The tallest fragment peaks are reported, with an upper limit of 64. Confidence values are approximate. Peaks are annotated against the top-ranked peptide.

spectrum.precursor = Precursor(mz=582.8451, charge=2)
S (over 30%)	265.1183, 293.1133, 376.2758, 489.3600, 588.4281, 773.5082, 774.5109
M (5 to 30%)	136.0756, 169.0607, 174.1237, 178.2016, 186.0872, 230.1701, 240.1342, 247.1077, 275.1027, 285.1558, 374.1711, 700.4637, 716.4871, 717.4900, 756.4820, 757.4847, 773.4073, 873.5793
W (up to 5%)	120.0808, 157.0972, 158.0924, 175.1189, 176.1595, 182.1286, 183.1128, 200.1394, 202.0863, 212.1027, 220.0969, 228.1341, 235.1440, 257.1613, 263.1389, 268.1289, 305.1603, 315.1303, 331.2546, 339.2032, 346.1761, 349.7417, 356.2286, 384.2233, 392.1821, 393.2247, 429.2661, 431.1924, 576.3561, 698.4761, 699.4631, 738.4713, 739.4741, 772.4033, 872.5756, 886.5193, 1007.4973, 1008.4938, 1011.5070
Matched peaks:
136.0756 → Imm-Y
157.0972 → int(VG)
158.0924 → int(GQ-CO)
186.0872 → int(GQ)
200.1394 → int(QV-CO)
228.1341 → int(QV)
230.1701 → cleaved tag
235.1440 → int(YV-CO)
263.1389 → int(YV)
265.1183 → a2
275.1027 → b2-H2O
285.1558 → int(VGQ)
293.1133 → b2
374.1711 → b3-H2O
376.2758 → y1
384.2233 → int(VGQV)
392.1821 → b3
431.1924 → b4-H2O
489.3600 → y2
588.4281 → y3
698.4761 → y4-H2O
699.4631 → y4-NH3
716.4871 → y4
756.4820 → y5-NH3
773.5082 → y5
872.5756 → y6
Top candidate: EYVGQVLK(tmt) (very strong)
Mods: a TMT 6/10/11-plex tag on K8
Formula: C51[13C]4H90N11[15N]O15
Theoretical neutral mass: 1163.6753 Da
Precursor error: +0.3 ppm
Backbone bonds with an ion: 6 of 7
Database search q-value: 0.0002
Source protein: Interferon regulatory factor 3 (Irf3, P70671)
Stretches of unproven order: E1-Y2

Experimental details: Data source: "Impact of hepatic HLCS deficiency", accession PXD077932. organism=Mus musculus. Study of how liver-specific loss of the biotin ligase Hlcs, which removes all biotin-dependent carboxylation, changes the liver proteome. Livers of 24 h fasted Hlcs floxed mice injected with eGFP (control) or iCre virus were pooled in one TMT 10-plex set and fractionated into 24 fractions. Conditions of this sample: run type: fraction series; material: liver; genotype: Hlcs floxed; time: 24 h fasted; tmt mix: eGFP-injected control and iCre-injected Hlcs liver knockout; fraction: 19. Digestion of the proteins employed trypsin. Instrument = Orbitrap Fusion Lumos; fragmentation = HCD.